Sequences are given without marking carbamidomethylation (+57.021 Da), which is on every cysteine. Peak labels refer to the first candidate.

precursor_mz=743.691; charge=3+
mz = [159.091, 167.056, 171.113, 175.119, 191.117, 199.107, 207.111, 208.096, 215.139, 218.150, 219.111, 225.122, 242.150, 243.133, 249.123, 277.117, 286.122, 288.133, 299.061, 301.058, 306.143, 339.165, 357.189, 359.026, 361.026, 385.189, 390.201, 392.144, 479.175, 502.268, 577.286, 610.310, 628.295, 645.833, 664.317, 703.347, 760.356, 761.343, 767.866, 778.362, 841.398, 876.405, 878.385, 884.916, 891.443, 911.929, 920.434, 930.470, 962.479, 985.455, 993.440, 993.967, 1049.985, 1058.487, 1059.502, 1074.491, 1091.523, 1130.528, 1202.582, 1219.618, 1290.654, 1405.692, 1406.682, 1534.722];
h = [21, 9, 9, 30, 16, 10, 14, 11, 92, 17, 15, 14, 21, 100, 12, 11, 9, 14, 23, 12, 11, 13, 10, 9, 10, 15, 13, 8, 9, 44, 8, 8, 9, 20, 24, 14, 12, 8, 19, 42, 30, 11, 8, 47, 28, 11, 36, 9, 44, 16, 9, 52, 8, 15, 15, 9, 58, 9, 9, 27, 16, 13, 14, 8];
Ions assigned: 175.119 [y1 +R] | 577.286 [y4 +CNK] | 664.317 [y5 +S] | 778.362 [y6 +N] | 891.443 [y7 +L] | 962.479 [y8 +A] | 1091.523 [y9 +E] | 1219.618 [y10 +K] | 610.310 [y10++] | 1290.654 [y11 +A] | 645.833 [y11++] | 1405.692 [y12 +D] | 703.347 [y12++] | 1534.722 [y13 +E] | 767.866 [y13++] | 841.398 [y14++ +F] | 884.916 [y15++ +S] | 920.434 [y16++ +A] | 993.967 [y17++ +F] | 1058.487 [y18++ +E] | 243.133 [b2 +IE] | 390.201 [b3 +F] | 760.356 [y6-H2O] | 1074.491 [y9-NH3] | 1202.582 [y10-NH3] | 876.405 [y15-NH3++] | 985.455 [y17-NH3++] | 1049.985 [y18-NH3++] | 225.122 [b2-H2O] | 215.139 [a2] | 191.117 [int(FA-CO)] | 219.111 [int(FA)] | 249.123 [int(EF-CO)] | 277.117 [int(EF)] | 288.133 [int(FAS-H2O)] | 306.143 [int(FAS)] | 392.144 [int(FED)] | 479.175 [int(SFED)]
Peptide: IEFASFEDAKEALNSCNKR
How sure: 99%
Mods: only the fixed ones; Theoretical neutral mass: 2228.0532 Da; Protein: Nucleolin (NCL, P19338); Species: Homo sapiens; Neutral mass: 2228.051 Da

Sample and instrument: The sample was sourced from Homo sapiens. Fragmentation | HCD.